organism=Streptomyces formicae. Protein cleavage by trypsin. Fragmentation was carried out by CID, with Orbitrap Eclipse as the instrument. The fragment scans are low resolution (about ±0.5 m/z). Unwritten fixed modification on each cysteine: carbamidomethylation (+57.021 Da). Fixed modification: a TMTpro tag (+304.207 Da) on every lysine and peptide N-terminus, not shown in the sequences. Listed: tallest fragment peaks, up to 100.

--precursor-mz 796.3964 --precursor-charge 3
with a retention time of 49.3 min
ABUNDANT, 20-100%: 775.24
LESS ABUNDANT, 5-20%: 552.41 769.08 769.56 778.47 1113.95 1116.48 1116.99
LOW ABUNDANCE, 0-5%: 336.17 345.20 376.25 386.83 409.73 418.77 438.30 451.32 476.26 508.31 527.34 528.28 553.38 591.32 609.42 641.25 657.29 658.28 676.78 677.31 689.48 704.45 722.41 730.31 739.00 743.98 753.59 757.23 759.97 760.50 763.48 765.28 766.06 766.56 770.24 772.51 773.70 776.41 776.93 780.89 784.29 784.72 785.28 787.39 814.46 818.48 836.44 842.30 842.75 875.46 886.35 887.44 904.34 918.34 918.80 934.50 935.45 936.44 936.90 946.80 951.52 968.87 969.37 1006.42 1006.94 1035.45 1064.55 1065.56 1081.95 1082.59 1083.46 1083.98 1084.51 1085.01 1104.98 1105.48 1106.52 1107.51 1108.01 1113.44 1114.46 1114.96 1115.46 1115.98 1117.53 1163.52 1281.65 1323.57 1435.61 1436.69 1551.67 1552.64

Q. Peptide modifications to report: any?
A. Yes, namely oxidation on M13.

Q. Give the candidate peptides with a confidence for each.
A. ASQINGCAGCIDM(ox)HTK
Confidence in the match: 99%

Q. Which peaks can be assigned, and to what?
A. 418.77 -> y(4)++, 451.32 -> y(1), 552.41 -> y(2), 553.38 -> y(2) M+1, 591.32 -> b(3), 689.48 -> y(3), 704.45 -> b(4), 918.34 -> b(14)++, 951.52 -> y(5), 968.87 -> b(15)++, 1064.55 -> y(6), 1106.52 -> b(8), 1107.51 -> b(8) M+1, 1436.69 -> b(11)

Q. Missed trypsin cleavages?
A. None were missed.